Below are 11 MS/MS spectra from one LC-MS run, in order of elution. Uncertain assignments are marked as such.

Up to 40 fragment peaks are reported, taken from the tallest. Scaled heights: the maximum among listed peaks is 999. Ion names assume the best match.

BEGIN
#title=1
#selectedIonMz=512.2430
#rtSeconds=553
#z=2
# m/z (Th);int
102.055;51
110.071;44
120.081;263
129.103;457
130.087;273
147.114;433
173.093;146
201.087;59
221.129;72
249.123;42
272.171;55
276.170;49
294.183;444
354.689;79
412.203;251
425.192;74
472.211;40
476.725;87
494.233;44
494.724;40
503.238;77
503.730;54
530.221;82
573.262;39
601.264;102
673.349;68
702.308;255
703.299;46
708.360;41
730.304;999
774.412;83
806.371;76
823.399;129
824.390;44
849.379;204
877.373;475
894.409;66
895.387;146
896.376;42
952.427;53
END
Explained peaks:
mz,ion
730.304,b(6)
877.373,b(7)
129.103,y(1)-H2O
294.183,y(2)
147.114,y(1)
130.087,y(1)-NH3
120.081,imm(F)
702.308,a(6)
412.203,y(6)++
849.379,a(7)
173.093,a(2)
823.399,y(6)
601.264,b(5)
476.725,y(7)++
530.221,int EDRE
354.689,y(5)++
503.238,precursor-H2O++
806.371,y(6)-NH3
201.087,b(2)
503.730,precursor-NH3++
102.055,imm(E)
276.170,y(2)-H2O
573.262,a(5)
ID: AEDREEFK 0.99
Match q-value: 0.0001

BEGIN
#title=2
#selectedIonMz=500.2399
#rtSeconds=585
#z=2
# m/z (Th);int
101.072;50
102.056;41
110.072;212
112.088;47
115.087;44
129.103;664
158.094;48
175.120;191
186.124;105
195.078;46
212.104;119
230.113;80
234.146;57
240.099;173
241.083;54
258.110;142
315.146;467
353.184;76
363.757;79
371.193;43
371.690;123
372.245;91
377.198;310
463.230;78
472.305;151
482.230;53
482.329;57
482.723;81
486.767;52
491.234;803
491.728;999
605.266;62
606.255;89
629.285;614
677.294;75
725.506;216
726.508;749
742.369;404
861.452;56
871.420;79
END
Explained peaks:
mz,ion
491.728,precursor-NH3++
491.234,precursor-H2O++
629.285,y(5)
315.146,y(5)++
742.369,y(6)
377.198,y(3)
110.072,imm(H)
175.120,y(1)
240.099,b(2)-H2O
258.110,b(2)
371.690,y(6)++
606.255,b(5)-NH3
230.113,a(2)
871.420,y(7)
353.184,b(3)-H2O
677.294,b(6)-NH3
605.266,b(5)-H2O
241.083,b(2)-NH3
101.072,a(1)
158.094,y(1)-NH3
112.088,imm(R-NH3)
371.193,b(3)
102.056,imm(E)
ID: QEIHDAMR 0.99
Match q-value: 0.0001

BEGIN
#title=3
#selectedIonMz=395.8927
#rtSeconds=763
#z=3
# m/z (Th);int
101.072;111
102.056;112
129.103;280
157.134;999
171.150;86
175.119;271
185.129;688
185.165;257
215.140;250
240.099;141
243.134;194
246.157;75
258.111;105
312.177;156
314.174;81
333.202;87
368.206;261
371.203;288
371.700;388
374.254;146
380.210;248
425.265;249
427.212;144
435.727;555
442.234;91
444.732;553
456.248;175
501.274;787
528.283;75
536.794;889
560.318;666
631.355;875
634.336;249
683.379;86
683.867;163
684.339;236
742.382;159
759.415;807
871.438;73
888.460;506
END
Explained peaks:
mz,ion
157.134,a(2)
536.794,y(10)++
631.355,y(6)
759.415,y(7)
501.274,y(9)++
185.129,b(2)
560.318,y(5)
435.727,y(8)-H2O++
444.732,y(8)++
888.460,y(8)
371.700,y(7)-NH3++
371.203,y(7)-H2O++
175.119,y(1)
215.140,int LE-CO
380.210,y(7)++
243.134,int LE
742.382,y(7)-NH3
374.254,y(3)
240.099,int EQ-H2O
102.056,imm(E)
101.072,imm(Q)
258.111,int EQ
442.234,int ALEQ
683.379,b(7)
314.174,int ALE
528.283,y(10)-NH3++
246.157,y(2)
871.438,y(8)-NH3
ID: IALEQAGEKAR 0.99
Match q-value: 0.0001

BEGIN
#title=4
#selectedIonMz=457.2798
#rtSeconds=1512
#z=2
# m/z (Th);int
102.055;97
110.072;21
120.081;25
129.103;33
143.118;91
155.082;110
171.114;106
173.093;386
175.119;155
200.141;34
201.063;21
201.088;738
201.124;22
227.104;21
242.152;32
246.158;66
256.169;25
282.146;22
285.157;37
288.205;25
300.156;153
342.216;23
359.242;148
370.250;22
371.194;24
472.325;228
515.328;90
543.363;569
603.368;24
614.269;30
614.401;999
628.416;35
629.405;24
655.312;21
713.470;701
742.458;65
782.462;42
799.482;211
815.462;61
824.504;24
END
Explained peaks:
mz,ion
614.401,y(6)
201.088,b(2)
713.470,y(7)
543.363,y(5)
173.093,a(2)
472.325,y(4)
175.119,y(1)
300.156,b(3)
359.242,y(3)
102.055,imm(E)
246.158,y(2)
242.152,int VAA
256.169,int AAL
824.504,y(8)-H2O
371.194,b(4)
342.216,y(3)-NH3
282.146,b(3)-H2O
ID: AEVAALLAR 0.99
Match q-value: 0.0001
Probably co-isolated: IGNINLIR (2+, m/z 456.79): b(2) 171.114, b(3) 285.157, y(2) 288.205, y(4) 515.328, y(5) 628.416, y(6) 742.458, y(7) 799.482

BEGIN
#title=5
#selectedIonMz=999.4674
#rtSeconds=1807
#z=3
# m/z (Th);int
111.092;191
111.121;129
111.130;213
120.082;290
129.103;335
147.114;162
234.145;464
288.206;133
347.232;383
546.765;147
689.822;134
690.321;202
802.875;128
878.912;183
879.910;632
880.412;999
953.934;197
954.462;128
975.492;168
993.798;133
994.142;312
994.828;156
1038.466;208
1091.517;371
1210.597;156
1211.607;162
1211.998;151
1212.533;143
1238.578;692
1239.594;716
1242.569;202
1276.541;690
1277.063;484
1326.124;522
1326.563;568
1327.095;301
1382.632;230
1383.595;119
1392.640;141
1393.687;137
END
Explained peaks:
mz,ion
880.412,y(16)++ M+1
1238.578,b(11)
879.910,y(16)++
234.145,y(2)
347.232,y(3)
1091.517,b(10)
129.103,y(1)-H2O
120.082,imm(F)
690.321,y(12)++ M+1
1211.607,a(11) M+1
147.114,y(1)
1210.597,a(11)
1392.640,b(13)
689.822,y(12)++
993.798,precursor-NH3+++
802.875,y(14)++
ID: AYREEVQSGAFPGPEHGFDMSEEVLSK 0.90
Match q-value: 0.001

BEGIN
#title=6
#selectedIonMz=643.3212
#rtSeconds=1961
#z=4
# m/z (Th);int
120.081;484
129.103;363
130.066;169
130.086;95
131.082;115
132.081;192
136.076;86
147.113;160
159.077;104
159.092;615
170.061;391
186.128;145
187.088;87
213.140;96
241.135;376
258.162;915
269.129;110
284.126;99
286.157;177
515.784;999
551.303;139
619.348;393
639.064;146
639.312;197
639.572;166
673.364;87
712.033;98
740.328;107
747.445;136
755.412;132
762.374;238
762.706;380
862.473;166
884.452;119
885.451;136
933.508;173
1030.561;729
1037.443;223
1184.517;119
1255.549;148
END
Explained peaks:
mz,ion
515.784,y(9)++
258.162,a(2)
1030.561,y(9)
159.092,imm(W)
120.081,imm(F)
619.348,y(5)
762.706,y(20)+++ M+1
129.103,y(1)-H2O
762.374,y(20)+++
639.312,precursor-NH3++++ M+1
286.157,b(2)
933.508,y(8)
862.473,y(7)
147.113,y(1)
639.064,precursor-NH3++++
551.303,y(10)++
747.445,y(6)
885.451,y(15)++
131.082,int SA-CO
159.077,int SA
284.126,int PAD
130.086,y(1)-NH3
136.076,imm(Y)
ID: WVSADELDKYDFAPADKPFVEK 0.90
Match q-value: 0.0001

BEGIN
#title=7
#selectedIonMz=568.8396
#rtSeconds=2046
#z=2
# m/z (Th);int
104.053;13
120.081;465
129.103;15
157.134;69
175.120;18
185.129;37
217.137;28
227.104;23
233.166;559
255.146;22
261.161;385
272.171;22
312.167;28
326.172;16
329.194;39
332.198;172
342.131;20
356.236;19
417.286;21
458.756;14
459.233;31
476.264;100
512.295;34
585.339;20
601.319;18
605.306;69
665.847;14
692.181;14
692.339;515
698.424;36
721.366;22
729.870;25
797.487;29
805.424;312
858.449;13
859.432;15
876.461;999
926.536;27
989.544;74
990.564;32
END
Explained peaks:
mz,ion
698.424,y(6)
512.295,y(9)++
797.487,y(7)
926.536,y(8)
272.171,y(2)
255.146,y(2)-NH3
585.339,y(5)
175.120,y(1)
ID: LPEVLAEIPR 0.90
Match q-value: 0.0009

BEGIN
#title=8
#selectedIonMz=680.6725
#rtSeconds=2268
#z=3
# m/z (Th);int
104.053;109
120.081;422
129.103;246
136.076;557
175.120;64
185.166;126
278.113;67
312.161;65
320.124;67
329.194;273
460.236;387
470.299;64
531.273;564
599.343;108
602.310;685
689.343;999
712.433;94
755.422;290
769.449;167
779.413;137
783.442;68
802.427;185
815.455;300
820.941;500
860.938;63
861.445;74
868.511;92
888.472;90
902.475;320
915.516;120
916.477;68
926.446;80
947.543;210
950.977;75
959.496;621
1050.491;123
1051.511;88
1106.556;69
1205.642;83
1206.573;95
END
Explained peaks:
mz,ion
136.076,imm(Y)
120.081,imm(F)
129.103,y(1)-H2O
947.543,y(9)
779.413,y(15)++
104.053,imm(M)
861.445,y(16)++ M+1
320.124,b(3)
860.938,y(16)++
ID: GDFYTSADVHPLFGAMLAK 0.60

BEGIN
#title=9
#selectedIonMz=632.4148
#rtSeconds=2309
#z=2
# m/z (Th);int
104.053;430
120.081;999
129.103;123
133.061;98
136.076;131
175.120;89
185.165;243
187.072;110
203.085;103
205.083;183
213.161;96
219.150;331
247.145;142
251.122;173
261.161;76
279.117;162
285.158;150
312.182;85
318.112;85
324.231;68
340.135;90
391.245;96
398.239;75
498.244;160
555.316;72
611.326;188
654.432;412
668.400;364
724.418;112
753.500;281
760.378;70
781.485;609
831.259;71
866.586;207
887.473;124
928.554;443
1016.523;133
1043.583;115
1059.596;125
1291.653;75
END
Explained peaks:
mz,ion
654.432,y(6)
753.500,y(7)
866.586,y(8)
285.158,b(3)
175.120,y(1)
398.239,b(4)
ID: LGNLLVPAVVLR 0.90
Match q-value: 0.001

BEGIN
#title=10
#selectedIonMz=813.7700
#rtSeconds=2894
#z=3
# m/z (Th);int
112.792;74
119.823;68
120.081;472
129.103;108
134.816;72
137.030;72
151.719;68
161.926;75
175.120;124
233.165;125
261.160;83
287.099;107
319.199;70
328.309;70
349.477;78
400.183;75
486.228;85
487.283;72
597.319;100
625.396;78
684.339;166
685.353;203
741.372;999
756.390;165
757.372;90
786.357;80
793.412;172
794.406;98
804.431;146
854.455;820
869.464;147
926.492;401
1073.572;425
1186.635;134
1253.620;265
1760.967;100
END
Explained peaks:
mz,ion
741.372,y(7)
854.455,y(8)
120.081,imm(F)
1073.572,b(11)
926.492,b(10)
1253.620,y(12)
685.353,b(7)
793.412,b(16)++
684.339,y(6)
756.390,b(8)
869.464,b(9)
1186.635,b(12)
233.165,int FL-CO
175.120,y(1)
287.099,int GDN
597.319,y(5)
261.160,int FL
400.183,int LGDN
ID: KAVADAEALGFLGDNILGSGFAFR 0.90
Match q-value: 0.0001

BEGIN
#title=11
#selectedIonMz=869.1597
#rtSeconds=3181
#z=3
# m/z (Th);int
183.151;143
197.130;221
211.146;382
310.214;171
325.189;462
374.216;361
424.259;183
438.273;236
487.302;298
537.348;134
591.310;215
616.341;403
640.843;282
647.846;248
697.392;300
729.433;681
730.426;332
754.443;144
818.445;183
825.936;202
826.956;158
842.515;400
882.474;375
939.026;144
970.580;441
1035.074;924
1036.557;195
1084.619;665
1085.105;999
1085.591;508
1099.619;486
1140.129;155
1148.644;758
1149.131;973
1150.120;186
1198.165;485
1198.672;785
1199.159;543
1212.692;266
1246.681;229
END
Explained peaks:
mz,ion
1035.074,y(20)++
1198.672,y(23)++ M+1
1148.644,y(22)++
729.433,y(7)
1084.619,y(21)++
1099.619,y(10)
1198.165,y(23)++
325.189,int PVQ
970.580,y(9)
616.341,y(6)
842.515,y(8)
211.146,b(2)
882.474,b(17)++
374.216,y(4)
697.392,b(14)++
487.302,y(5)
1212.692,y(11)
647.846,b(13)++
438.273,b(4)
1246.681,y(24)++
197.130,int PV
424.259,int PVQV
818.445,b(16)++
310.214,b(3)
1140.129,y(22)-NH3++
939.026,b(18)++
183.151,a(2)
537.348,b(5)
ID: IPVQVGGGIRDMAVIEQLLELGAAR 0.99
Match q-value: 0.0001

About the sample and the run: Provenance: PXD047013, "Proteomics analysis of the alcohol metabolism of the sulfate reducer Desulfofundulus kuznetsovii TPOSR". The material is from Desulfofundulus sp. TPOSR. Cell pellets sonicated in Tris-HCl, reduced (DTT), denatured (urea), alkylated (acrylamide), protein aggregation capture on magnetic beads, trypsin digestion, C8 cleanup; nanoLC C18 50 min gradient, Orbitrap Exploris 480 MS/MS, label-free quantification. The sample: strain: TPOSR (DSM 110707); genome: GCF_011393055.1; material: cells; treatment: lactate (20 mM) as electron donor; time: mid-exponential phase. The enzyme used for digestion was trypsin. How were the spectra acquired? On Orbitrap Exploris 480, using HCD.